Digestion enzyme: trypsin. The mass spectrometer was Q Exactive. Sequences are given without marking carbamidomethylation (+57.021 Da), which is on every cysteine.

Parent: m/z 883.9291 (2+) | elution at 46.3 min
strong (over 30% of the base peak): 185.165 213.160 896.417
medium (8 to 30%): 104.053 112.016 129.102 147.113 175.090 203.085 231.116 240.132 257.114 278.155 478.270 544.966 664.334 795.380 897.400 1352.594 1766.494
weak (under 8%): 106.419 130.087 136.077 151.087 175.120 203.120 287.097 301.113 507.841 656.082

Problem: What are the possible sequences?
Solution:
* IVMAGDGQVTMGETVMK	confident

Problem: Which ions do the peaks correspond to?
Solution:
- 147.113: y1
- 278.155: y2
- 478.270: y4
- 664.334: y6
- 795.380: y7
- 896.417: y8
- 213.160: b2
- 129.102: y1-18
- 130.087: y1-17
- 185.165: a2
- 175.090: internal-MA-28
- 203.085: internal-MA
- 203.120: internal-VM-28
- 231.116: internal-VM
- 301.113: internal-DGQ
- 104.053: immonium M

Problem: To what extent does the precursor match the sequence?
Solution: The calculated m/z is 883.9279, so the error is +1.3 ppm.

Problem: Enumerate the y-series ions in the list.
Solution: y1, y2, y4, y6, y7 and y8.

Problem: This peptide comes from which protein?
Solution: ATP-dependent protease subunit HslV (hslV, S6A4N5, Treponema pedis), residues 19 to 35.

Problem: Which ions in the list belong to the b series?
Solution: b2.